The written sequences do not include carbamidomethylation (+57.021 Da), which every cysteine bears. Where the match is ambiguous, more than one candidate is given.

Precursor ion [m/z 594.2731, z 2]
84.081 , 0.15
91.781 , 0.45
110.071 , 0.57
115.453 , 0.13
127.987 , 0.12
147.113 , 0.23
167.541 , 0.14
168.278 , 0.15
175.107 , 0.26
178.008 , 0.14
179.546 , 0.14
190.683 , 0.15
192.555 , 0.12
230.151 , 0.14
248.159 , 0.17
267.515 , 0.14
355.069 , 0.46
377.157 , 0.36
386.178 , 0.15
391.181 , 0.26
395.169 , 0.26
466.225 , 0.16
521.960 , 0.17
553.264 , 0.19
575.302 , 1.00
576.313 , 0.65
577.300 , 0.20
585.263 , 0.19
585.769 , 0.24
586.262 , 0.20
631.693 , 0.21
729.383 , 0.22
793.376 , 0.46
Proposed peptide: EQHPDM[Oxidation]SVTK, probability 90%
PTMs: oxidation on M6
Molecular formula: C48H78N14O19S
Monoisotopic mass: 1186.5288 Da
Intensity explained: 32%
Bond coverage: 3 of 9
Neutral mass: 1186.532 Da
Residues whose order the peaks leave open: E1-H3, P4-V8
Fragment assignments: {"84.081": "imm(K-NH3)", "110.071": "imm(H)", "147.113": "y1", "230.151": "y2-H2O", "248.159": "y2", "377.157": "b3-H2O", "395.169": "b3", "585.263": "precursor-H2O++", "585.769": "precursor-NH3++", "793.376": "y7"}

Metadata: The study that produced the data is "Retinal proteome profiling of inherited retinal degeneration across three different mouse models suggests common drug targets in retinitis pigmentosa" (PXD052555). Derived from Mus musculus. Conditions of this sample: material: retina; genotype: Pde6b rd10 homozygous; health: retinitis pigmentosa model; time: postnatal day 38; setting: dark rearing to postnatal day 28, then cyclic light rearing for 9 days; sex: female. Proteins were cut into peptides with trypsin. Acquisition details: instrument Q Exactive, fragmentation HCD.